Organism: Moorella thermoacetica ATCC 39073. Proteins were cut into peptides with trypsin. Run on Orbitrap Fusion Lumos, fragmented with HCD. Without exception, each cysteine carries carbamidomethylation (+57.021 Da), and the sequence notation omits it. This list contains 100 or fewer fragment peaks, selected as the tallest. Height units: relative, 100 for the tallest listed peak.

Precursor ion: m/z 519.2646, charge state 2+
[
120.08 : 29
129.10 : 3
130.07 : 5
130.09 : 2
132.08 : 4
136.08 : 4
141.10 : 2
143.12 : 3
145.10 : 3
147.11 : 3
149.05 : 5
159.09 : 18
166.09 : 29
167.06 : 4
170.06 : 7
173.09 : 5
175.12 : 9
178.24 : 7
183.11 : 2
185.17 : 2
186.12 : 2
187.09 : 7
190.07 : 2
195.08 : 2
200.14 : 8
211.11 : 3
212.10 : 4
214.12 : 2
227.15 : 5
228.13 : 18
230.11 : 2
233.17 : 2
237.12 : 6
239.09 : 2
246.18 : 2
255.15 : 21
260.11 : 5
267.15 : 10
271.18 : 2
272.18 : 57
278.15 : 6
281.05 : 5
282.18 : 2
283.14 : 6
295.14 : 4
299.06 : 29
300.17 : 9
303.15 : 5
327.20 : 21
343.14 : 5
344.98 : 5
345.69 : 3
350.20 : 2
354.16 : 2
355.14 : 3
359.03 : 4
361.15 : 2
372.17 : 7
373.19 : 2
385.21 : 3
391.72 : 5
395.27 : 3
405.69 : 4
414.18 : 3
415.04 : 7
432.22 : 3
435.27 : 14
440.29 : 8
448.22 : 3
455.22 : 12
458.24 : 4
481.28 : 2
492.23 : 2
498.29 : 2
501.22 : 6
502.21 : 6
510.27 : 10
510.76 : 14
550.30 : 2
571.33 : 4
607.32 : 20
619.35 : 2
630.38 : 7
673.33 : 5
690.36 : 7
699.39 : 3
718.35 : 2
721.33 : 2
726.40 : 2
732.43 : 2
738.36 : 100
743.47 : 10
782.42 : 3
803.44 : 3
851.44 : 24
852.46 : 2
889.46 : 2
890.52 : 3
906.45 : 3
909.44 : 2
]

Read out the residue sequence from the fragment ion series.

The precursor at m/z 519.2646, charge 2+, has a neutral mass of 1036.515 Da.

Series: y; read from: C-terminus; start: water plus a proton (19.018):
y1 175.12: +156.10 = R
y3 435.27: +260.15 = a gap, perhaps F + L/I
y4 550.30: +115.03 = D
y5 607.32: +57.02 = G
y6 738.36: +131.04 = M
y7 851.44: +113.08 = L/I
Between the last y ion and the whole peptide (MH+): 186.08 = W

Partial sequence: WLMGD<260.15>R. Any L could be I.

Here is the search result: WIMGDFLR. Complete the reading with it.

Gap 260.15 -> FL (260.152)
Its calculated mass is 1036.516 Da, and the precursor gives 1036.515.

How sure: confident, 99%
What each peak is:
y6 738.36
a2 272.18
F immonium 120.08
y7 851.44
y5 607.32
W immonium 159.09
y3 435.27
prec-NH3(2+) 510.76
y1 175.12
b2 300.17
y6-NH3 721.33
y4 550.30
y2-NH3 271.18